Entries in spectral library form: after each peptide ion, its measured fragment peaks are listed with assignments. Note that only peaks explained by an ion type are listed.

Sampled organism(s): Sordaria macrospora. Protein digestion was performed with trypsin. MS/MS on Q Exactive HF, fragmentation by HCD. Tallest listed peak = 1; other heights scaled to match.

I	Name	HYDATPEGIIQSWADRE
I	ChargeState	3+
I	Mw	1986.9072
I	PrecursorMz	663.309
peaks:
159.092 0.232 = imm W
199.108 0.061 = internal TP
199.181 0.240 = internal II-28
227.102 0.245 = internal PE
227.175 0.088 = internal II
242.151 0.190 = internal IQ
273.136 0.149 = a(2)
284.125 0.286 = internal PEG
287.135 0.070 = y(2)-17
301.130 0.214 = b(2)
304.162 0.452 = y(2)
416.156 0.091 = b(3)
419.185 0.089 = y(3)
437.200 0.045 = y(7)-18^2+
487.191 0.070 = b(4)
490.227 0.409 = y(4)
560.247 0.063 = a(5)
570.231 0.440 = b(5)-18
588.242 0.660 = b(5)
676.307 0.379 = y(5)
763.337 1.000 = y(6)
814.339 0.063 = b(7)
853.352 0.050 = b(8)-18
871.353 0.759 = b(8)
873.382 0.217 = y(7)-18
874.376 0.365 = y(7)-17
891.397 0.725 = y(7)
956.445 0.091 = a(9)
966.444 0.144 = b(9)-18
984.445 0.601 = b(9)
1004.480 0.374 = y(8)
1174.579 0.063 = y(10)
Estimated probability: 0.99

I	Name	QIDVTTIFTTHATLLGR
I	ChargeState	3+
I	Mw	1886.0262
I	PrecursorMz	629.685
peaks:
173.128 0.055 = internal VT-28
175.120 0.185 = y(1)
185.093 0.329 = internal TT-18
187.109 0.648 = internal DV-28
187.145 0.397 = internal TI-28
197.129 1.000 = internal TI-18
201.123 0.068 = internal VT
203.105 0.169 = internal TT
214.156 0.864 = a(2)
215.103 0.235 = internal DV
215.139 0.192 = internal TI
224.139 0.211 = b(2)-18
225.123 0.354 = b(2)-17
231.115 0.061 = internal FT-18
232.143 0.106 = y(2)
239.114 0.066 = internal TH
242.151 0.112 = b(2)
249.123 0.109 = internal FT
298.139 0.184 = internal DVT-18
316.151 0.196 = internal DVT
339.166 0.236 = b(3)-18
340.150 0.415 = b(3)-17
345.225 0.119 = y(3)
357.176 0.074 = b(3)
439.223 0.061 = b(4)-17
458.309 0.084 = y(4)
559.359 0.669 = y(5)
640.319 0.058 = b(6)-18
641.326 0.062 = b(6)-17
753.414 0.055 = b(7)-18
767.456 0.861 = y(7)
868.509 0.474 = y(8)
969.545 0.755 = y(9)
1099.580 0.067 = y(10)-17
1116.620 0.869 = y(10)
1229.699 0.231 = y(11)
1330.743 0.105 = y(12)
1431.791 0.074 = y(13)
Estimated probability: 0.99